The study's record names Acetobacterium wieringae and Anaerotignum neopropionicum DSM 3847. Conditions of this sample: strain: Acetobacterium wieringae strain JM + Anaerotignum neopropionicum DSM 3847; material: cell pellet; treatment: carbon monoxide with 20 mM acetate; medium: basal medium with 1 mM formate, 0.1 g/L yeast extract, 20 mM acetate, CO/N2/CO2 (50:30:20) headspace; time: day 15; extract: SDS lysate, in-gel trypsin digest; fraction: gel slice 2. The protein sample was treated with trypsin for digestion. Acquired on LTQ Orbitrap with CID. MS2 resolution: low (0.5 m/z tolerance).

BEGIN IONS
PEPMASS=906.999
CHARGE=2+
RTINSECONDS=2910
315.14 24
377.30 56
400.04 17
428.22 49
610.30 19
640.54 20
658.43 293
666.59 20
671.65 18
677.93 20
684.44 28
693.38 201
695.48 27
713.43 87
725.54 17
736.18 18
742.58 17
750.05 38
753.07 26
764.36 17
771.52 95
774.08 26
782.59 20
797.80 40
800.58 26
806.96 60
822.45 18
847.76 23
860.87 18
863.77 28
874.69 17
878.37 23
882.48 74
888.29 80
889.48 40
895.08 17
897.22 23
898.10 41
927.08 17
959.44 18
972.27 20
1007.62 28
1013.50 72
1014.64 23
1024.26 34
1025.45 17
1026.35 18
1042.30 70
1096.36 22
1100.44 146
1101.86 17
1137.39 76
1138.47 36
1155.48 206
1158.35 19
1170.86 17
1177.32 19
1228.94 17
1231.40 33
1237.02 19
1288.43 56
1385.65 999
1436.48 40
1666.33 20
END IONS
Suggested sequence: SINLPGMSIELPALTEK, very high
Chemical formula: C80H137N19O26S
Bond coverage: 10 of 16
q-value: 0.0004
Protein match: Pyruvate kinase (pyk, A0A5D0WHD3)
Assigned peaks: 315.14 = b3, 377.30 = y3, 428.22 = b4, 658.43 = y6, 693.38 = y13 2+, 713.43 = b7, 750.05 = y14 2+, 771.52 = y7, 806.96 = y15 2+, 882.48 = y8-H2O, 898.10 = parent-H2O 2+, 1013.50 = y9, 1014.64 = y9 isotope, 1042.30 = b10, 1100.44 = y10, 1137.39 = b11-H2O, 1155.48 = b11, 1231.40 = y11, 1288.43 = y12, 1385.65 = y13